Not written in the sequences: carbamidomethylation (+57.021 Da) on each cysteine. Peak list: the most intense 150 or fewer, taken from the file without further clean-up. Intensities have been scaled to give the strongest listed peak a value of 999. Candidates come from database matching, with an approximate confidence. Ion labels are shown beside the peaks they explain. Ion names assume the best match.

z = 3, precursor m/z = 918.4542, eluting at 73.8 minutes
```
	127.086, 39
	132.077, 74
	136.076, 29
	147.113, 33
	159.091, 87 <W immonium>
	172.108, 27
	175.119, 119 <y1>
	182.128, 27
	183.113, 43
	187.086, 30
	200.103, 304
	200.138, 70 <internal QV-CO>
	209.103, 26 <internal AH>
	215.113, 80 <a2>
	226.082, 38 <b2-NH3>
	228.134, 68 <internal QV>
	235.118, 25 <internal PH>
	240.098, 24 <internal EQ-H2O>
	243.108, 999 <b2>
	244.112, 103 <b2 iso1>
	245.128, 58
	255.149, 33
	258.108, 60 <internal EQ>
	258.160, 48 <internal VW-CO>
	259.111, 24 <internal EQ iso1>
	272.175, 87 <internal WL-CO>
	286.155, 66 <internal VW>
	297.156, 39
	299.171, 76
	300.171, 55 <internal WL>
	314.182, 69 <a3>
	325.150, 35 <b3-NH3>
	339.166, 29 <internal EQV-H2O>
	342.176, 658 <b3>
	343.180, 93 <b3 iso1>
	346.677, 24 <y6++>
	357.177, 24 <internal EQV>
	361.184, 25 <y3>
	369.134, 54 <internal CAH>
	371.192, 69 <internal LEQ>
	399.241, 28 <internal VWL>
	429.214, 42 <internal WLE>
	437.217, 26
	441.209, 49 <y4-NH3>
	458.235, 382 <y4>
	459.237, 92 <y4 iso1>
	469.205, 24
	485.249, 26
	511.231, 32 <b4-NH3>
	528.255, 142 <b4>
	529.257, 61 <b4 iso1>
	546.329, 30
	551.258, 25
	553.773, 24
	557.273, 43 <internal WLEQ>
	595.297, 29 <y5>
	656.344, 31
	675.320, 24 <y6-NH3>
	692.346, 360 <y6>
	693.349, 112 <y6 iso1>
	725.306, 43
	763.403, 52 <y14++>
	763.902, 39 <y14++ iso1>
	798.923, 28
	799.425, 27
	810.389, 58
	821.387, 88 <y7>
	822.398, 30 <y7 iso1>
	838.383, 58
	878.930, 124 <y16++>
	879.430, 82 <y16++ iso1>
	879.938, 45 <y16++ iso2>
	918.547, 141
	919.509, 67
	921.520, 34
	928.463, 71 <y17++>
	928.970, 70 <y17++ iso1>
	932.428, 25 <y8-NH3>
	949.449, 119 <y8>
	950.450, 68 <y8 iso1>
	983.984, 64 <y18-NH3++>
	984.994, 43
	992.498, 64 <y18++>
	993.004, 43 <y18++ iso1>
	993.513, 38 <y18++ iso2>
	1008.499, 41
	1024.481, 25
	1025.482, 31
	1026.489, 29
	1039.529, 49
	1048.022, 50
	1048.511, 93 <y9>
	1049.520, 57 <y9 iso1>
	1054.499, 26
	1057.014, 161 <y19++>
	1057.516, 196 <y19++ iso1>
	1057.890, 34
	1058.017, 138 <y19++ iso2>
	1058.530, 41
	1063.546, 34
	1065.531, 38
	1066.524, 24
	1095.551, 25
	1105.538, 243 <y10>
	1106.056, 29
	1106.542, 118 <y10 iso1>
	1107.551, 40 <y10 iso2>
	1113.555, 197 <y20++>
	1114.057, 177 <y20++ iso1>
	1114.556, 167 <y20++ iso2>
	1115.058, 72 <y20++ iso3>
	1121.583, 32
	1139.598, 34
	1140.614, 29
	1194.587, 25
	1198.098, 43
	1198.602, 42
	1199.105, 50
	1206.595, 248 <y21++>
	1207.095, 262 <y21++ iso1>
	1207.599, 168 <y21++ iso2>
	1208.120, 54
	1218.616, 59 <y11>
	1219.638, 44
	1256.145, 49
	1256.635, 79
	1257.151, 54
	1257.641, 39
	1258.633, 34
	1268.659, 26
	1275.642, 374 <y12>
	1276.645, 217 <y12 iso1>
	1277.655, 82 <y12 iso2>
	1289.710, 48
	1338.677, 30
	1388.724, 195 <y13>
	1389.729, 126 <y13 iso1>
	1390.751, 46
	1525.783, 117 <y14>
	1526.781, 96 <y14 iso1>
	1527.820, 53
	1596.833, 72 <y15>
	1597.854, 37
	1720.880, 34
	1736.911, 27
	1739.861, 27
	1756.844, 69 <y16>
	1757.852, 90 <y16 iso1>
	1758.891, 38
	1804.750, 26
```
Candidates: {"(carb)-AQVWLEQVCAHLGLGVQEPHPGER": "very high, 99%"}
PTMs: carbamylation on the N-terminus
Molecular formula: C120H185N37O36S
Calculated mass: 2752.3504 Da
Precursor mass error: -3.5 ppm
Explained intensity: 76%
Cleavages seen: 21 of 23
Protein match: Nicotinate phosphoribosyltransferase (NAPRT, Q6XQN6)
Protein positions: 246-269
Organism: Homo sapiens
Precursor neutral mass: 2752.341 Da
Order not shown by the fragments: A1-Q2, G22-E23

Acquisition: Taxonomy: Homo sapiens. Conditions of this sample: clinical group: histologically normal; time: adult; material: monocytes; extract: basic reversed-phase peptide fractionation; method: basic reversed-phase fractionation, LTQ Orbitrap Elite; fraction: 05. Proteins were proteolysed with trypsin. Precursors were fragmented using HCD.